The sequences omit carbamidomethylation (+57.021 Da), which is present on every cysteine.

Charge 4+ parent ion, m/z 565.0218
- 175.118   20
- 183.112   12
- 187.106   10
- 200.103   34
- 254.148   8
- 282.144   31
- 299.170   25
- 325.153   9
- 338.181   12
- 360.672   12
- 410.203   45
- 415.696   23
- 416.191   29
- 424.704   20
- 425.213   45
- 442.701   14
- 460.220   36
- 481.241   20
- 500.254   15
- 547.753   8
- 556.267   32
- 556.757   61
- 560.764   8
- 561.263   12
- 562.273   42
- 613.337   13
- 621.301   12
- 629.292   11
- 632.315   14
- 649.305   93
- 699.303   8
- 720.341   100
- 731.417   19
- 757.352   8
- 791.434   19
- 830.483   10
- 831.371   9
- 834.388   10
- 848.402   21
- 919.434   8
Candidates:
1. NRTQEQCVHNETKNELEK (90%)
Mass error: +1.2 ppm; Share of listed intensity explained: 7%; Bonds covered: 5 of 17; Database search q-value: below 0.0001; Observed mass: 2256.058 Da; Residues whose order the peaks leave open: N1-Q4, C7-V8, H9-K13, N14-K18
Marked peaks:
- 175.118   20 [unknown]
- 183.112   12 [unknown]
- 187.106   10 [unknown]
- 200.103   34 [unknown]
- 254.148   8 [unknown]
- 282.144   31 [unknown]
- 299.170   25 [unknown]
- 325.153   9 [unknown]
- 338.181   12 [unknown]
- 360.672   12 [unknown]
- 410.203   45 [unknown]
- 415.696   23 [unknown]
- 416.191   29 [unknown]
- 424.704   20 [unknown]
- 425.213   45 [unknown]
- 442.701   14 [unknown]
- 460.220   36 [unknown]
- 481.241   20 [unknown]
- 500.254   15 [b4]
- 547.753   8 [unknown]
- 556.267   32 [unknown]
- 556.757   61 [unknown]
- 560.764   8 [prec-NH3 4+]
- 561.263   12 [unknown]
- 562.273   42 [unknown]
- 613.337   13 [unknown]
- 621.301   12 [y10 2+]
- 629.292   11 [b5]
- 632.315   14 [y5]
- 649.305   93 [unknown]
- 699.303   8 [unknown]
- 720.341   100 [unknown]
- 731.417   19 [unknown]
- 757.352   8 [b6]
- 791.434   19 [unknown]
- 830.483   10 [unknown]
- 831.371   9 [unknown]
- 834.388   10 [unknown]
- 848.402   21 [unknown]
- 919.434   8 [unknown]

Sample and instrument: The study's record names Homo sapiens and Mus musculus. For digestion, trypsin was used. Data acquired on Q Exactive.